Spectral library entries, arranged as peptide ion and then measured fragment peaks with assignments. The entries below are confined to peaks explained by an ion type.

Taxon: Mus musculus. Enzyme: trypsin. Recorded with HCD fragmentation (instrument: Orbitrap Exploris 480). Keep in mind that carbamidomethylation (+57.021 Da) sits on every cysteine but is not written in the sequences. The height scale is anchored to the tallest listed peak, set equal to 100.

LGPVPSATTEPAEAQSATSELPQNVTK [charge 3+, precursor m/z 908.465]
[129.10,9] "y1-H2O"
[147.11,6] "y1"
[200.10,7] "internal AQ"
[227.10,9] "internal EP"
[248.16,19] "y2"
[268.16,8] "b3"
[298.14,14] "internal EPA"
[339.24,26] "a4"
[340.16,9] "internal PQN"
[367.23,26] "b4"
[439.23,9] "internal PQNV"
[461.27,6] "y4"
[497.23,8] "internal PAEAQ"
[587.27,7] "internal PSATTE"
[622.36,9] "b7"
[686.38,100] "y6"
[799.47,28] "y7"
[928.51,19] "y8"
[935.49,7] "b10-H2O"
[953.49,47] "b10"
[1015.54,31] "y9"
[1116.59,41] "y10"
[1121.58,13] "b12"
[1170.06,5] "y23-H2O 2+"
[1170.56,11] "y23-NH3 2+"
[1187.63,15] "y11"
[1250.63,22] "b13"
[1274.66,19] "y12"
[1321.67,16] "b14"
[1449.73,8] "b15"
Estimated confidence: confident

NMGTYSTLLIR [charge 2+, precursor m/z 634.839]
[136.08,20] "imm Y"
[175.12,15] "y1"
[218.10,40] "a2"
[246.09,33] "b2"
[303.11,6] "b3"
[386.15,6] "b4-H2O"
[401.29,8] "y3"
[615.42,13] "y5"
[702.45,36] "y6"
[865.51,36] "y7"
[966.56,22] "y8"
[1005.57,15] "y9-H2O"
[1023.58,100] "y9"
Estimated confidence: confident

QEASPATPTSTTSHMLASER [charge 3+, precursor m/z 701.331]
[175.12,21] "y1"
[230.11,18] "a2"
[258.11,17] "b2"
[312.12,13] "b3-NH3"
[329.15,15] "b3"
[398.17,14] "b4-H2O"
[399.15,18] "b4-NH3"
[575.31,14] "y5"
[695.33,81] "precursor-H2O 3+"
[706.35,16] "y6"
[709.34,100] "y13 2+"
[759.87,35] "y14 2+"
[834.90,15] "y16-H2O 2+"
[843.42,18] "y7"
[843.91,84] "y16 2+"
[887.41,17] "y17 2+"
[930.45,15] "y8"
[1031.51,17] "y9"
[1417.68,42] "y13"
Estimated confidence: confident